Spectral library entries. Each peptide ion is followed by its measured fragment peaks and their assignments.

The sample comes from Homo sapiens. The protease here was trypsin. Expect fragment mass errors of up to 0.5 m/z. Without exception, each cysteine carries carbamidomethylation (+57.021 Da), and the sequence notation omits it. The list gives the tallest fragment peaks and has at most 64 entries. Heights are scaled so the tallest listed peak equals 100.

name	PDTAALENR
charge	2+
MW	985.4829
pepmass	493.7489
175.13 : 1 y1+
185.10 : 2 a2+
212.99 : 9 b2+
213.94 : 1
217.08 : 1
272.16 : 2
289.09 : 9 y2+
290.09 : 1
295.19 : 2
296.22 : 2 b3-H2O+
314.08 : 7 b3+
323.15 : 1
367.06 : 4 b4-H2O+
368.14 : 1 b4-H2O+ isotope
378.85 : 7
385.22 : 5 b4+
418.17 : 12 y3+
419.15 : 2 y3+ isotope
456.21 : 6 b5+
471.89 : 3
475.06 : 4
476.12 : 8
476.91 : 4
484.84 : 100 precursor-H2O++
485.81 : 9
531.31 : 19 y4+
532.28 : 5 y4+ isotope
541.30 : 1
551.34 : 2 b6-H2O+
569.38 : 7 b6+
602.30 : 29 y5+
603.36 : 7 y5+ isotope
633.21 : 1
670.64 : 1
673.39 : 11 y6+
674.32 : 3 y6+ isotope
680.31 : 1 b7-H2O+
681.31 : 1
698.35 : 2 b7+
699.33 : 1 b7+ isotope
774.40 : 22 y7+
775.42 : 10 y7+ isotope
871.52 : 2
889.51 : 5 y8+
890.50 : 2 y8+ isotope
//
Est. probability: 0.99